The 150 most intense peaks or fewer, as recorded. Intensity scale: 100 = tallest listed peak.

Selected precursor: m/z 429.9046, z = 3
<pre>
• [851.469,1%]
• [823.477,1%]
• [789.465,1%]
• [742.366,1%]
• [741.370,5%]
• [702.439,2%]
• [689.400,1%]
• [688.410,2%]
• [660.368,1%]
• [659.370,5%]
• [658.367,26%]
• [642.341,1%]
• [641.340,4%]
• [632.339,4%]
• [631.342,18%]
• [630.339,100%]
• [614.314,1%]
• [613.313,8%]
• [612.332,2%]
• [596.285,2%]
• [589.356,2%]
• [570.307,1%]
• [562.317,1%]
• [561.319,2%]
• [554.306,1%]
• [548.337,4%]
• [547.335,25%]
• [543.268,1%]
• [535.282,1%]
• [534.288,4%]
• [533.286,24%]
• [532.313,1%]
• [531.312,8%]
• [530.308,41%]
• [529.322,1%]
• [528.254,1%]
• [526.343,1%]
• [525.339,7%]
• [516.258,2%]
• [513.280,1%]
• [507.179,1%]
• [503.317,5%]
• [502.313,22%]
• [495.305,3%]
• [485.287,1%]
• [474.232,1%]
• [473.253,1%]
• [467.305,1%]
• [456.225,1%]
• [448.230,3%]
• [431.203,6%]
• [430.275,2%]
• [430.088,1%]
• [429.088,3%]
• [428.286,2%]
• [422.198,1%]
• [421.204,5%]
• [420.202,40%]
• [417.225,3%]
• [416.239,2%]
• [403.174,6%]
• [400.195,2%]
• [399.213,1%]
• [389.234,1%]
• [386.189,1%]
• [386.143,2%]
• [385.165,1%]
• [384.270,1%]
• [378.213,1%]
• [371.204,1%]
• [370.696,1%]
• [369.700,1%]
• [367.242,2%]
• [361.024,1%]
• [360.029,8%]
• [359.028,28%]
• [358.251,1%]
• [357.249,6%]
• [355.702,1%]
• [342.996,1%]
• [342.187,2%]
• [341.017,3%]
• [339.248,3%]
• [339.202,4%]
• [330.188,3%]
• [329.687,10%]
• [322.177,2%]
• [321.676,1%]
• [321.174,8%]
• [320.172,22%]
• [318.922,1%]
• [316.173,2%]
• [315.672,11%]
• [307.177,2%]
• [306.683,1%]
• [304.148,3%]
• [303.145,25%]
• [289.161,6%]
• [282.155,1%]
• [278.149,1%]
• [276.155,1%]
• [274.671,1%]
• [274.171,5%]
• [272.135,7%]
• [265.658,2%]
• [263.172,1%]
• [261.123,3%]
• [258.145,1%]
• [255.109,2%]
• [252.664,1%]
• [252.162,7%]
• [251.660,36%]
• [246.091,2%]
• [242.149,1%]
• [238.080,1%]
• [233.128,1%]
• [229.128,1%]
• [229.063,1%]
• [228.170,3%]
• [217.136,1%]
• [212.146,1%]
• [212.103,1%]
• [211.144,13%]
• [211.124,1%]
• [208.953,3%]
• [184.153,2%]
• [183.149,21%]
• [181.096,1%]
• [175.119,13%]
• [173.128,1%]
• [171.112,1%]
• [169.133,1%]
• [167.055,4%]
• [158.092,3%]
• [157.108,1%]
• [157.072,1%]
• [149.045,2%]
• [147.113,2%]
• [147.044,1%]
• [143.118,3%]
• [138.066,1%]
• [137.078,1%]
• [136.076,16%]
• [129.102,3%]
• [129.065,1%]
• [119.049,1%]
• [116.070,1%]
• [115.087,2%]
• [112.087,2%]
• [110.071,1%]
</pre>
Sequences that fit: {"YRPLQPLMNR": 0.99}
Mods: none; Elemental formula: C57H94N18O14S; Theoretical neutral mass: 1286.6918 Da; Cleavages seen: 8 of 9; Protein match: Carbonic anhydrase 5A, mitochondrial (CA5A, P35218); Protein positions: 281-290; Species: Homo sapiens; Residues the ladder does not order: Y1-R2
Fragment ions:
mz,ion
175.119,y1
289.161,y2
420.202,y3
533.286,y4
630.339,y5
315.672,y5(2+)
320.172,b2
417.225,b3
530.308,b4
265.658,b4(2+)
658.367,b5
329.687,b5(2+)
378.213,b6(2+)
157.108,y1-H2O
158.092,y1-NH3
272.135,y2-NH3
403.174,y3-NH3
516.258,y4-NH3
613.313,y5-NH3
741.370,y6-NH3
554.306,y9-NH3(2+)
303.145,b2-NH3
399.213,b3-H2O
400.195,b3-NH3
513.280,b4-NH3
641.340,b5-NH3
369.700,b6-NH3(2+)
851.469,b7-NH3
502.313,a4
183.149,int PL-CO
211.144,int PL
242.149,int LQ
246.091,int MN
339.202,int PLQ
342.187,int PLM
367.242,int RPL
456.225,int PLMN
495.305,int RPLQ
112.087,imm. R-NH3
136.076,imm. Y
137.078,imm. Y+i
184.153,int PL-CO+i
212.146,int PL+i
304.148,b2-NH3+i
316.173,y5(2+)+i
321.174,b2+i
322.177,b2+2i
330.188,b5(2+)+i
421.204,y3+i
503.317,a4+i
531.312,b4+i
532.313,b4+2i
534.288,y4+i
614.314,y5-NH3+i
631.342,y5+i
642.341,b5-NH3+i
659.370,b5+i
660.368,b5+2i

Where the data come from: The origin of the sample is Homo sapiens. Precursors were fragmented using HCD.